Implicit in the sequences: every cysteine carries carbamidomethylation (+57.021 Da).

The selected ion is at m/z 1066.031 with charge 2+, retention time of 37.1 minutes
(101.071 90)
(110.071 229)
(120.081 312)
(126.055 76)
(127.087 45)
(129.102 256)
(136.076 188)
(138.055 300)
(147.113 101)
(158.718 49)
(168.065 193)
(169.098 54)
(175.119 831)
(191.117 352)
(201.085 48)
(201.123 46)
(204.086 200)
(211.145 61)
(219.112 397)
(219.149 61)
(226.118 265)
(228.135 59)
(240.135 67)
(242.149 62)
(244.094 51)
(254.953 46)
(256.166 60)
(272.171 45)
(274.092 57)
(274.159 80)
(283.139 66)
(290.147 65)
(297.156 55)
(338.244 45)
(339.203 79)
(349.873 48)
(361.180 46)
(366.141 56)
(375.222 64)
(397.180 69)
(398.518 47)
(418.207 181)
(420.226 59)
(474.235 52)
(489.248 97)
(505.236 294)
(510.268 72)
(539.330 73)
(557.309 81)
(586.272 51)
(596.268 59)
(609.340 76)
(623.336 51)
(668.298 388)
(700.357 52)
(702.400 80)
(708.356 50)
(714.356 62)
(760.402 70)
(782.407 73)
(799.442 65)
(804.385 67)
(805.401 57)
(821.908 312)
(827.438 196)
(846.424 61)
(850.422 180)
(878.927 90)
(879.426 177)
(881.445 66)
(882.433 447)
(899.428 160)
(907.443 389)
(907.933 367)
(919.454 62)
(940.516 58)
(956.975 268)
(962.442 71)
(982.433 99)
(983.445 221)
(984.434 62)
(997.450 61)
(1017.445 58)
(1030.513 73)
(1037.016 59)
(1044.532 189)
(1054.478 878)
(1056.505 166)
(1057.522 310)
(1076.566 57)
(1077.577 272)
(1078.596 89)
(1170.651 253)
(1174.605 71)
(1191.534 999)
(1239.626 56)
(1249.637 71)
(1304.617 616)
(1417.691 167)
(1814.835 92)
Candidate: AFVGGGPQLLHGDTIYSGADR, probability 99%
Mods: none
Formula: C94H143N27O30
Calculated mass: 2130.0494 Da
Backbone bonds with an ion: 18 of 20
From protein: B9 domain-containing protein 2 (B9D2, Q9BPU9)
Neutral mass: 2130.047 Da
Fragment assignments: 101.07 [immonium Q] | 110.07 [immonium H] | 120.08 [immonium F] | 136.08 [immonium Y] | 175.12 [y1] | 191.12 [a2] | 219.11 [b2] | 226.12 [internal PQ] | 242.15 [internal QL] | 244.09 [internal GAD] | 283.14 [internal GPQ] | 290.15 [y2] | 339.20 [internal PQL] | 361.18 [y3] | 418.21 [y4] | 489.25 [b6] | 505.24 [y5] | 596.27 [y11^2] | 668.30 [y6] | 700.36 [y13-H2O^2] | 714.36 [b8] | 799.44 [a9] | 805.40 [b16-NH3^2] | 821.91 [y15^2] | 827.44 [b9] | 850.42 [y16^2] | 878.93 [y17^2] | 879.43 [y17^2 M+1] | 882.43 [y8] | 907.44 [y18^2] | 940.52 [b10] | 956.98 [y19^2] | 997.45 [y9] | 1030.51 [y20^2] | 1054.48 [y10] | 1057.52 [parent-NH3^2] | 1077.58 [b11] | 1191.53 [y11] | 1249.64 [b13] | 1304.62 [y12] | 1417.69 [y13]

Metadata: Sample from Homo sapiens. Experimental condition: run type: fraction series; strain: HCCLM3; material: cells; health: hepatocellular carcinoma; method: Q Exactive, data-dependent LC-MS/MS. Fragmentation: HCD.